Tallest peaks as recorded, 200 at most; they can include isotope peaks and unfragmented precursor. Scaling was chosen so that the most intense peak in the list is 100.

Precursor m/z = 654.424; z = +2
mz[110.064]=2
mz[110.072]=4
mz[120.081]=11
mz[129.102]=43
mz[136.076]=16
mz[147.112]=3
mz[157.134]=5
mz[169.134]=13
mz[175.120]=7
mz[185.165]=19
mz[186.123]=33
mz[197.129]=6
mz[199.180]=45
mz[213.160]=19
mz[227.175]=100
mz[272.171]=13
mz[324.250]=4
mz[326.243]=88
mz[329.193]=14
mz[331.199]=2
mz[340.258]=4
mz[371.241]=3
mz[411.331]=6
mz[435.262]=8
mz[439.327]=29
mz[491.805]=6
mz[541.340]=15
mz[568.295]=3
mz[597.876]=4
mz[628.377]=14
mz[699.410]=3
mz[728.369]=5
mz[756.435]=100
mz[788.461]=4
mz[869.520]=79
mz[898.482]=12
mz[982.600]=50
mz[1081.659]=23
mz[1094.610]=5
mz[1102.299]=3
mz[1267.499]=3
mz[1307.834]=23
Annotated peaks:
* 169.134 = VP-CO internal
* 175.120 = y1+
* 185.165 = LV-CO internal
* 197.129 = VP internal
* 199.180 = a2+
* 213.160 = LV internal
* 227.175 = b2+
* 272.171 = y2+
* 326.243 = b3+
* 371.241 = y3+
* 411.331 = a4+
* 435.262 = y8++
* 439.327 = b4+
* 491.805 = y9++
* 541.340 = y10++
* 597.876 = y11++
* 628.377 = y5+
* 699.410 = y6+
* 756.435 = y7+
* 869.520 = y8+
* 982.600 = y9+
* 1307.834 = precursor+
Peptide call: LLVIIGAEKVPR [0.99]
Chemical formula: C61H110N16O15; Theoretical neutral mass: 1306.8337 Da; Bond coverage: 10 of 11; Source protein: tRNA (cytidine(56)-2'-O)-methyltransferase (NVIE_018330, A0A060HKS8); Location: 101-112; Organism: Nitrososphaera viennensis; Measured neutral mass: 1306.833 Da; Order taken from the database: E8-K9

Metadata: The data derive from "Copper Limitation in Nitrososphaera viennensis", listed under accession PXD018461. The biological material was derived from Nitrososphaera viennensis EN76. Recorded for this sample: strain: EN76; material: cells; treatment: copper limitation (TETA chelator); time: 13 days; extract: TRIzol protein extract. Digestion of the proteins employed trypsin. Spectrometer: Q Exactive Plus. These are deconvoluted peaks, so an ion of higher charge, the precursor included, can appear at its 1+ m/z.